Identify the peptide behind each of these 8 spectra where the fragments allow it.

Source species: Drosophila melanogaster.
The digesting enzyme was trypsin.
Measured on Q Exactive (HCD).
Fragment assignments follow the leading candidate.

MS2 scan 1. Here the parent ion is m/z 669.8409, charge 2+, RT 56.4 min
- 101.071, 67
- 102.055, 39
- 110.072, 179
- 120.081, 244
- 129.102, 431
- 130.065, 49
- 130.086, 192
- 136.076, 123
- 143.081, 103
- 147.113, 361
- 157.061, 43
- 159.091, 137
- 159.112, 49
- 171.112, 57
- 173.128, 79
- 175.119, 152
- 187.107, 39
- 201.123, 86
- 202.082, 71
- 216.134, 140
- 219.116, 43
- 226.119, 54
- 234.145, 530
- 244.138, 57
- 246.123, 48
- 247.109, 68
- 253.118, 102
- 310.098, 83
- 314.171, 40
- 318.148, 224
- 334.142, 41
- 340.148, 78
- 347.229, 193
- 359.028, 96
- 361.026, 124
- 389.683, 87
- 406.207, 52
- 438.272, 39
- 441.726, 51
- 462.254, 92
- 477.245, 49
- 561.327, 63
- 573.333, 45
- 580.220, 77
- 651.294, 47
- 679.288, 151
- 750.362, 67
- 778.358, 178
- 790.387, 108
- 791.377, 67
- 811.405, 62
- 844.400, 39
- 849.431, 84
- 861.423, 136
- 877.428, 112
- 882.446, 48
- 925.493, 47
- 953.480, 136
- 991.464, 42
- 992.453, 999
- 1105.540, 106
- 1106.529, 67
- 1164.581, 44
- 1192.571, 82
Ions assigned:
147.11  y1
234.15  y2
462.25  y4
561.33  y5
791.38  y7
129.10  y1-H2O
130.09  y1-NH3
216.13  y2-H2O
314.17  int DVV
102.06  imm. E
120.08  imm. F
Candidate sequences: {"KRFDDDVVESK isolated at M+1": "99%"}
PTMs: none
Chemical formula: C57H92N16O21
Explained intensity: 29%
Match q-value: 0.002
Measured neutral mass: 1337.667 Da (M+1 peak)

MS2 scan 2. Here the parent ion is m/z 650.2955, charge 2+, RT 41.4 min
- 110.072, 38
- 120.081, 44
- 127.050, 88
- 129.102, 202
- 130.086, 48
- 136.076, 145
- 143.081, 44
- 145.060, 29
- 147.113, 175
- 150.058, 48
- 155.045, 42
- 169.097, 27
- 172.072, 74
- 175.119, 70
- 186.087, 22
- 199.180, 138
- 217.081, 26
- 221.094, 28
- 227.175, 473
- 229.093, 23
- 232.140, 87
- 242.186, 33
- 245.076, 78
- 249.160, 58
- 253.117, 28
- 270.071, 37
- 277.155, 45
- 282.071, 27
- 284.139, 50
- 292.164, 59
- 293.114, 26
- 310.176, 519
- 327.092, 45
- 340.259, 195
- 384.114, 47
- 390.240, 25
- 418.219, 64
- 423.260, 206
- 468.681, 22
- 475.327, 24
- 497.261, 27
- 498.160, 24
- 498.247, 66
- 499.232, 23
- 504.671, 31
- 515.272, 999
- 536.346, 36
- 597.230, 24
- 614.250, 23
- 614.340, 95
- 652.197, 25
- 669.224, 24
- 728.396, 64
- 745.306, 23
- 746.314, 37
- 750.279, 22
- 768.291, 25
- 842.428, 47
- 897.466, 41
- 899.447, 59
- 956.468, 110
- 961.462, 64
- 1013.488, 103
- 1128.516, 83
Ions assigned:
175.12  y1
232.14  y2
418.22  y3
515.27  y4
614.34  y5
842.43  y7
899.45  y8
956.47  y9
1013.49  y10
1128.52  y11
172.07  b2
497.26  y4-H2O
498.25  y4-NH3
155.05  b2-NH3
270.07  b3-NH3
327.09  b4-NH3
384.11  b5-NH3
669.22  b8-NH3
768.29  b9-NH3
229.09  int GGN
Candidate sequences: {"GNN[Deamidated]GGGNNVPWGR": "99%"}
PTMs: deamidation on N3
Chemical formula: C53H78N20O19
Explained intensity: 38%
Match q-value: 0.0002
Measured neutral mass: 1298.576 Da

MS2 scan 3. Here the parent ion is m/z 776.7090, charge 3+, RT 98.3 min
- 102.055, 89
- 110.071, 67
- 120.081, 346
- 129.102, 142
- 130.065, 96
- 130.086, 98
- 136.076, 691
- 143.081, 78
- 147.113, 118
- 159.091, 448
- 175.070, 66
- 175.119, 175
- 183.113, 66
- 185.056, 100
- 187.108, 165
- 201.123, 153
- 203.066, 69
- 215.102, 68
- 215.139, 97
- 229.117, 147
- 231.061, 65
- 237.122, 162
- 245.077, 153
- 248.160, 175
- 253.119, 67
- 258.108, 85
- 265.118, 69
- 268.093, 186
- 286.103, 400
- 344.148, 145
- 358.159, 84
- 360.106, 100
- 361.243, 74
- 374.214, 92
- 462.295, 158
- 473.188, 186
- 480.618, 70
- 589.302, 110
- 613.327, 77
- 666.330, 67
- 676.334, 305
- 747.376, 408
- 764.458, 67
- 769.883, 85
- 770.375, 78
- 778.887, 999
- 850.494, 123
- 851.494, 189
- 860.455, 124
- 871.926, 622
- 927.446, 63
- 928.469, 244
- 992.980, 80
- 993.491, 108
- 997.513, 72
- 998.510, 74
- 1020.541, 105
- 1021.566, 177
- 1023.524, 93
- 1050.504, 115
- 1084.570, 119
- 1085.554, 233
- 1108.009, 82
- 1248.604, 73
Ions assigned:
175.12  y1
374.21  y4
589.30  y6
676.33  y7
747.38  y8
860.46  y9
1023.52  y10
778.89  y15++
871.93  y16++
928.47  y17++
992.98  y18++
1050.50  y19++
1108.01  y20++
229.12  b2
344.15  b3
473.19  b4
769.88  y15-H2O++
770.38  y15-NH3++
201.12  a2
143.08  int AA
175.07  int SS
203.07  int DD-CO
231.06  int DD
237.12  int LE[Cation:Na]-CO
245.08  int DE
265.12  int LE[Cation:Na]
358.16  int DEL
360.11  int DDE
102.06  imm. E
136.08  imm. Y
159.09  imm. W
Candidate sequences: {"LDDELWPTALEYLASSQGAAR with a sodium ion in place of a proton (+21.982 Da) (unlocalised)": "90%"}
Measured neutral mass: 2327.105 Da

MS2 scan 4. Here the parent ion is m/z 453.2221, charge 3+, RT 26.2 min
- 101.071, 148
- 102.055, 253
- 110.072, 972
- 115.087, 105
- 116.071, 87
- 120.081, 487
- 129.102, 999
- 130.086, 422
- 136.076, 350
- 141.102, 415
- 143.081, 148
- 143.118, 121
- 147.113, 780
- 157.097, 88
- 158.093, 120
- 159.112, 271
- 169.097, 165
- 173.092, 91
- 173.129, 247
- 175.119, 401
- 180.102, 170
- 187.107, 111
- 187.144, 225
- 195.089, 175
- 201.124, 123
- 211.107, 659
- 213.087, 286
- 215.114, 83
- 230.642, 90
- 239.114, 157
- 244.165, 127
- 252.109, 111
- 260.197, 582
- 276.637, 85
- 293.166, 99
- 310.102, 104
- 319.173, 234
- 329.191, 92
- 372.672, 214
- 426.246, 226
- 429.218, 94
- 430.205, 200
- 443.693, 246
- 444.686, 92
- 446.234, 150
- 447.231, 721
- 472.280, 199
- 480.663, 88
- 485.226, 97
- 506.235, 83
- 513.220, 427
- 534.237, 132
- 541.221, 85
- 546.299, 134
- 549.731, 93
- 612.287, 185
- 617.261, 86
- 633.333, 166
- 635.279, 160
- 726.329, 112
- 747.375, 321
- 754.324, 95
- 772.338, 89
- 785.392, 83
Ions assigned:
147.11  y1
260.20  y2
472.28  y4
211.11  b2
635.28  b6
772.34  b7
443.69  b8++
549.73  b10++
129.10  y1-H2O
130.09  y1-NH3
617.26  b6-H2O
754.32  b7-H2O
541.22  b10-NH3++
102.06  imm. E
110.07  imm. H
Candidate sequences: {"IN[Ammonia-loss]GEHTHNPDIK": "70%", "something else": "30%"}
Measured neutral mass: 1356.644 Da

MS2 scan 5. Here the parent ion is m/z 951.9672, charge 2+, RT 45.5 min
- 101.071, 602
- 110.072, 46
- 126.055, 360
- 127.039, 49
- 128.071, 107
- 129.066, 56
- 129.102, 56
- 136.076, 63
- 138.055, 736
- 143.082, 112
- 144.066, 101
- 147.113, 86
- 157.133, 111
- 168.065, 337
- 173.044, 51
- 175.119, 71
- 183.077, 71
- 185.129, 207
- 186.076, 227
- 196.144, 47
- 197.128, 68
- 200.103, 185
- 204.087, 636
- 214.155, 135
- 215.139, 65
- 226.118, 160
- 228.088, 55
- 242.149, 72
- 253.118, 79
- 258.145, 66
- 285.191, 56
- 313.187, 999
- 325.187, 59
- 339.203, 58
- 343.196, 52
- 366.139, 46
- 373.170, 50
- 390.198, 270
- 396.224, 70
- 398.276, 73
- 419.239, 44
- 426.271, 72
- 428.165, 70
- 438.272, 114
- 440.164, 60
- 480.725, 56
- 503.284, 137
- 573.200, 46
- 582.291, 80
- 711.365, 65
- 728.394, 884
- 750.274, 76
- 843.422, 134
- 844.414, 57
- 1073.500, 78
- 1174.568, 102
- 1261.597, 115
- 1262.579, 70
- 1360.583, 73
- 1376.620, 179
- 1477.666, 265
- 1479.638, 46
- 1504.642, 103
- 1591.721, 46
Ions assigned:
147.11  y1
390.20  y3
503.28  y4
728.39  y6
843.42  y7
1174.57  y10
1261.60  y11
1376.62  y12
1477.67  y13
185.13  b2
313.19  b3
426.27  b4
129.10  y1-H2O
258.15  y2-H2O
373.17  y3-NH3
711.37  b7-H2O
157.13  a2
285.19  a3
398.28  a4
325.19  int QIT-H2O
339.20  int PQI
343.20  int QIT
582.29  int PQINE
101.07  imm. Q
Candidate sequences: {"IAQITN[Deamidated]STTEDPQINEK": "95%"}
PTMs: deamidation on N6
Chemical formula: C79H131N21O33
Explained intensity: 49%
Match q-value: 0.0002
Measured neutral mass: 1901.920 Da

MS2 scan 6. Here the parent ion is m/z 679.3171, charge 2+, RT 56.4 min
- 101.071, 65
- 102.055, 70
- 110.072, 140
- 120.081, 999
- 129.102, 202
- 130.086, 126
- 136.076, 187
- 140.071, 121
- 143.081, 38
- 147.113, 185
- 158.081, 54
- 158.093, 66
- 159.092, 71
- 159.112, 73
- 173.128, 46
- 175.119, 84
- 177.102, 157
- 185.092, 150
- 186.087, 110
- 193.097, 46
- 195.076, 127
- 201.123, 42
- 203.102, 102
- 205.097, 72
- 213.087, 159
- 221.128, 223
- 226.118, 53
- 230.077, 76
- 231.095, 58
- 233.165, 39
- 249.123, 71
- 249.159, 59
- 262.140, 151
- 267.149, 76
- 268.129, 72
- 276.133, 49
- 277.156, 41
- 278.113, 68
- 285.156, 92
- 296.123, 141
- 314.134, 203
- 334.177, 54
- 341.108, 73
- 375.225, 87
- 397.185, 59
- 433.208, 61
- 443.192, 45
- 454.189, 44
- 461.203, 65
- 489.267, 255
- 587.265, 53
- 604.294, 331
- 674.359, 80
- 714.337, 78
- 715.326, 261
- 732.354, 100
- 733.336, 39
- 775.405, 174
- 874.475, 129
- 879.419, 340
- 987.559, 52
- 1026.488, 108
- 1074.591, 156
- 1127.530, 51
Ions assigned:
147.11  y1
262.14  y2
375.23  y3
489.27  y4
604.29  y5
732.35  y6
879.42  y7
1026.49  y8
1127.53  y9
231.10  b2
129.10  y1-H2O
130.09  y1-NH3
587.27  y5-NH3
714.34  y6-H2O
715.33  y6-NH3
213.09  b2-H2O
314.13  b3-H2O
461.20  b4-H2O
102.06  a1
203.10  a2
221.13  int TF-CO
230.08  int N[Deamidated]N
249.12  int TF
276.13  int FQ
101.07  imm. Q
120.08  imm. F
Candidate sequences: {"ETTFFQN[Deamidated]NLDK": "90%", "ETTFFQNN[Deamidated]LDK": "5%"}
Same sequence; the site is what is uncertain.
PTMs: deamidation on N7
Chemical formula: C60H88N14O22
Explained intensity: 58%
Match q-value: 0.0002
Measured neutral mass: 1356.620 Da

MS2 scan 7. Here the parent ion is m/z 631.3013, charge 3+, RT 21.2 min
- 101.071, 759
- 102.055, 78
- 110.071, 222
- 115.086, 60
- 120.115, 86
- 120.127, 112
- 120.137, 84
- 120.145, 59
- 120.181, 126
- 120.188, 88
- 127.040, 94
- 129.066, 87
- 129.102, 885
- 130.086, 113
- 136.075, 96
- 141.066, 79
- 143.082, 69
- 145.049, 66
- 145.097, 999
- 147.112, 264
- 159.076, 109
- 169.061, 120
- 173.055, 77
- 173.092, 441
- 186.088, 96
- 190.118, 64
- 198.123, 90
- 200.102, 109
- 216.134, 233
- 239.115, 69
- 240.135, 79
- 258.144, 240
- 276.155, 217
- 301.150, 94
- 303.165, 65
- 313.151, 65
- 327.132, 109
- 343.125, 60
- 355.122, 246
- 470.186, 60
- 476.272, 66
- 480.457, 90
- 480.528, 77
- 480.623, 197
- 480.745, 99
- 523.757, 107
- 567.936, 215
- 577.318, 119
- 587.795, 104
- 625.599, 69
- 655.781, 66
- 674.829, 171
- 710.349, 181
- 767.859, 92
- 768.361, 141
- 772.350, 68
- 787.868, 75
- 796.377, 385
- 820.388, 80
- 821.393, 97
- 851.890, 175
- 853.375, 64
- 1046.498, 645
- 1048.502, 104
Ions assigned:
147.11  y1
276.16  y2
476.27  y4
577.32  y5
1046.50  y9
523.76  y9++
587.80  y10++
674.83  y12++
710.35  y13++
767.86  y14++
796.38  y15++
173.09  b2
301.15  b3
129.10  y1-H2O
130.09  y1-NH3
258.14  y2-H2O
787.87  y15-NH3++
851.89  y16-NH3++
145.10  a2
141.07  int AS-H2O
159.08  int AS
173.06  int GN[Deamidated]
186.09  int QG
198.12  int SK-H2O
200.10  int AQ
216.13  int SK
303.17  int SSK
470.19  int PENE
101.07  imm. Q
102.06  imm. E
768.36  y14++ iso1
Candidate sequences: {"TAQGN[Deamidated]ASSKPENETTVEK": "90%"}
PTMs: deamidation on N5
Chemical formula: C76H126N22O34
Explained intensity: 69%
Measured neutral mass: 1890.882 Da

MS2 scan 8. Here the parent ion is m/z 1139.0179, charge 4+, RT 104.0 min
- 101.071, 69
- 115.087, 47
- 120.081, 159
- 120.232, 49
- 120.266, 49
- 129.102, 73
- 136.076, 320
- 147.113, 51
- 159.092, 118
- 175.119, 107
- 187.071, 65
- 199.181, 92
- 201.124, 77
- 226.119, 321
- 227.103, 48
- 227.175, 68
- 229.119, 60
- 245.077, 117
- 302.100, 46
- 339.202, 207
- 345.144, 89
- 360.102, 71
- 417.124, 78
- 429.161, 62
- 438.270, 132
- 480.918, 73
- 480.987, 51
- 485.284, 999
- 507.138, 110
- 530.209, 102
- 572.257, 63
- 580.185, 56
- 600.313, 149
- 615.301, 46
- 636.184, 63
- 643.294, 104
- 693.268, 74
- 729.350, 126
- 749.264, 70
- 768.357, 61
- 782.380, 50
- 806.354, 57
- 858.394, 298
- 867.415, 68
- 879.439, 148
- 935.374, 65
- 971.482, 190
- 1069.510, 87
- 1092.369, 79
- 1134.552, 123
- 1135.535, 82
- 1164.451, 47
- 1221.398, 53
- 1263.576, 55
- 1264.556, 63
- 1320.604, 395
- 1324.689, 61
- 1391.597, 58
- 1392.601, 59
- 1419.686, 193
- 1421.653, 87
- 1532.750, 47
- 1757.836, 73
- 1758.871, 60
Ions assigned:
175.12  y1
485.28  y4
600.31  y5
729.35  y6
858.39  y7
971.48  y8
1134.55  y9
1263.58  y10
1320.60  y11
1419.69  y12
1532.75  y13
879.44  y15++
227.18  b2
572.26  b5
643.29  b6
806.35  b7
1164.45  b10
1391.60  b12
199.18  a2
615.30  a6
187.07  int DA
201.12  int ID-CO
226.12  int PQ
229.12  int ID
245.08  int DE
302.10  int DDA
339.20  int PQI
360.10  int DED
417.12  int DDDA
438.27  int PQIV
507.14  int M[Oxidation]DED
101.07  imm. Q
136.08  imm. Y
1392.60  b12 iso1
Candidate sequences: {"IIDDDAYENDNLEM[Oxidation]DEDLLLGGEDAPQIVGEYIEEDPNVR isolated at M+1": "90%"}
PTMs: oxidation on M14
Chemical formula: C193H295N47O78S
Explained intensity: 71%
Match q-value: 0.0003
Measured neutral mass: 4552.042 Da (M+1 peak)